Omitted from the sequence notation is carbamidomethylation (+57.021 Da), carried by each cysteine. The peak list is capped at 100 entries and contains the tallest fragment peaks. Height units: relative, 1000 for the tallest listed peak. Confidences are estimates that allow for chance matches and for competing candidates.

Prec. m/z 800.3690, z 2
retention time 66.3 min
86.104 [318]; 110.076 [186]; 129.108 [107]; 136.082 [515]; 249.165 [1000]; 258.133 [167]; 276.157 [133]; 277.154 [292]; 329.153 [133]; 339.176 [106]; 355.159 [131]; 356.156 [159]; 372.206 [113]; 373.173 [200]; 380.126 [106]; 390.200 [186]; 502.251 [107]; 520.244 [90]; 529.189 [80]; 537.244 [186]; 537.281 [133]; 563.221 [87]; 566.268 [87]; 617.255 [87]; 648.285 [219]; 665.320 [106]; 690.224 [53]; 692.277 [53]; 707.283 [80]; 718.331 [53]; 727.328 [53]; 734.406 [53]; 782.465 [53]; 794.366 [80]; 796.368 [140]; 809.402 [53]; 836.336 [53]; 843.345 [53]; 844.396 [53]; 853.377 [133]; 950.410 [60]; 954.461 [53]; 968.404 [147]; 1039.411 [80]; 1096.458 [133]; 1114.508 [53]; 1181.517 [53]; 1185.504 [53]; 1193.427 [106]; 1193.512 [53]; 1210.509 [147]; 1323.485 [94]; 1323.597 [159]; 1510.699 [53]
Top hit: YLLNGADGMQFNEK
Confidence: secure, 99%
Other contenders: nothing close
Modifications: none
Share of listed intensity explained: 48%
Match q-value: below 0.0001
Observed mass: 1598.723 Da
Fragment assignments: 249.165 a2; 276.157 y2; 277.154 b2; 373.173 y3-NH3; 390.200 y3; 520.244 y9++; 537.281 y4; 648.285 y5-NH3; 665.320 y5; 796.368 y6; 836.336 y7-NH3; 853.377 y7; 950.410 y8-H2O; 968.404 y8; 1039.411 y9; 1096.458 y10; 1193.512 b11-NH3; 1210.509 b11; 1323.597 y12

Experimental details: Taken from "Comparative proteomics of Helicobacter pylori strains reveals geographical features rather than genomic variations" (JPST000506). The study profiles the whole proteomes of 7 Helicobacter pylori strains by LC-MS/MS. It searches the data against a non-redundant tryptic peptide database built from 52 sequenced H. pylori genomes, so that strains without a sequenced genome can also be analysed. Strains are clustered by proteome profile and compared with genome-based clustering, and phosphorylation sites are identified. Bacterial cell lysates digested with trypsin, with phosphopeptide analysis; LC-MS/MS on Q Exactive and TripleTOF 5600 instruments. Experimental condition: organism: Helicobacter pylori. Protease for the digest: trypsin.